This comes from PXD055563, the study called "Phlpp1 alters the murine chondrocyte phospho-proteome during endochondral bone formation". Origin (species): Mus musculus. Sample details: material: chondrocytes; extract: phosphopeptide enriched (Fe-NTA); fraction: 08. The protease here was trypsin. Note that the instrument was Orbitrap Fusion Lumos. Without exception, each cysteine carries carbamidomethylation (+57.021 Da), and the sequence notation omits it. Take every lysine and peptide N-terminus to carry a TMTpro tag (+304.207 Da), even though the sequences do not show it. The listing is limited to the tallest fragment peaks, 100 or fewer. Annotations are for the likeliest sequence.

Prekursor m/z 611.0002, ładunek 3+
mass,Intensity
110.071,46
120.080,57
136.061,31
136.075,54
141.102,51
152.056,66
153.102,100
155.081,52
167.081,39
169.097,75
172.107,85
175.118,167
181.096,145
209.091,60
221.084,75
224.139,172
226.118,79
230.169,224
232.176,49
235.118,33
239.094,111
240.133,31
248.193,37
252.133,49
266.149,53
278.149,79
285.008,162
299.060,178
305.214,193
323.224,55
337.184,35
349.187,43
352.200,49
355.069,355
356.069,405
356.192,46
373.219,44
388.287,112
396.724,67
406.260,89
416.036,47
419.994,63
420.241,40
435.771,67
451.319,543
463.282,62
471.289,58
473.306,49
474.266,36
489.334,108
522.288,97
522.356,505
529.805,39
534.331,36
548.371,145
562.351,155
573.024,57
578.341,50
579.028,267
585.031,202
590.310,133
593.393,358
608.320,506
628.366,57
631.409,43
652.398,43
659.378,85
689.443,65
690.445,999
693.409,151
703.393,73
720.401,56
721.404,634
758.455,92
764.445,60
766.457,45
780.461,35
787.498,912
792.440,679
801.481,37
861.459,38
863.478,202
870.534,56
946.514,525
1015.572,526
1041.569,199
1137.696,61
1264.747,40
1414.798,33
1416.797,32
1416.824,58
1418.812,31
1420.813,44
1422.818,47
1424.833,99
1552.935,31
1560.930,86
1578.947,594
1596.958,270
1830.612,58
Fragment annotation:
y1 451.319
y2 522.356
y3 593.393
y4 690.445
y5 787.498
b1 406.260
b3 608.320
b4 721.404
b5 792.440
b6 863.478
y6-H3PO4 870.534
y6-H3PO4^2 435.771
y7-H3PO4^2 471.289
b3-H2O 590.310
b4-H2O 703.393
b7-H3PO4 946.514
a4 693.409
a5 764.445
p-H3PO4^3 578.341
int PA-CO 141.102
int PA 169.097
int PAA 240.133
int PPA 266.149
int PPAA 337.184
whole tag 305.214
Leading candidate: TDSLAAT(+79.97)PPAAK
Confidence: secure
PTMs: phosphorylation on T7
Formula: C65[13C]14H134N15[15N]4O27P
Precursor mass error: +0.1 ppm
Share of listed intensity explained: 48%
Bond coverage: 10 of 11
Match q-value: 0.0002
Protein match: Insulin receptor substrate 2 (Irs2, P81122)
Location: 341-352
Protein's organism: Mus musculus
Measured neutral mass: 1829.979 Da
Order not shown by the fragments: D2-S3